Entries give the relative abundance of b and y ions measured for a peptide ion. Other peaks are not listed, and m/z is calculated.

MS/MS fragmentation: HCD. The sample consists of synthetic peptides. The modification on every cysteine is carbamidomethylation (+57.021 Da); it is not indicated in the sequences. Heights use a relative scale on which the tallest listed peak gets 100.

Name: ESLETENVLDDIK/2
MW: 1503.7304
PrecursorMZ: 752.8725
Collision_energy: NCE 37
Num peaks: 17
147.1128 62 y1+
217.0819 60 b2+
260.1969 100 y2+
330.1660 20 b3+
375.2238 53 y3+
459.2086 7 b4+
490.2508 80 y4+
560.2562 3 b5+
603.3348 99 y5+
702.4033 32 y6+
816.4462 47 y7+
902.4102 1 b8+
945.4888 30 y8+
1046.5364 64 y9+
1175.5790 26 y10+
1288.6631 5 y11+
1375.6951 1 y12+

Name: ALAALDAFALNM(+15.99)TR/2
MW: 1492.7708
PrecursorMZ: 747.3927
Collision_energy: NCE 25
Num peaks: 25
175.1190 6 y1+
185.1284 22 b2+
256.1656 53 b3+
276.1666 9 y2+
327.2027 63 b4+
423.2020 8 y3+
440.2867 22 b5+
537.2449 43 y4+
555.3137 18 b6+
584.2950 4 y10++
619.8135 4 y11++
626.3508 16 b7+
650.3290 43 y5+
655.3321 10 y12++
721.3661 66 y6+
773.4192 16 b8+
844.4564 16 b9+
868.4346 70 y7+
939.4717 43 y8+
957.5404 6 b10+
1054.4987 100 y9+
1167.5826 44 y10+
1218.6188 2 b12+
1238.6198 18 y11+
1309.6569 14 y12+

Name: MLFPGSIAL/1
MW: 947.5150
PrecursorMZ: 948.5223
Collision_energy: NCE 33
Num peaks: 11
203.1390 8 y2+
245.1318 52 b2+
316.2231 3 y3+
392.2002 15 b3+
460.2766 5 y5+
489.2530 4 b4+
546.2745 2 b5+
557.3293 100 y6+
633.3065 7 b6+
704.3978 16 y7+
746.3906 2 b7+

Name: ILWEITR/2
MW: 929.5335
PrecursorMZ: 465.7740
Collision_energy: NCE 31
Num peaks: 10
175.1190 10 y1+
227.1754 11 b2+
276.1666 3 y2+
352.6899 3 y5++
389.2507 13 y3+
413.2547 1 b3+
518.2933 29 y4+
542.2973 1 b4+
704.3726 100 y5+
817.4567 22 y6+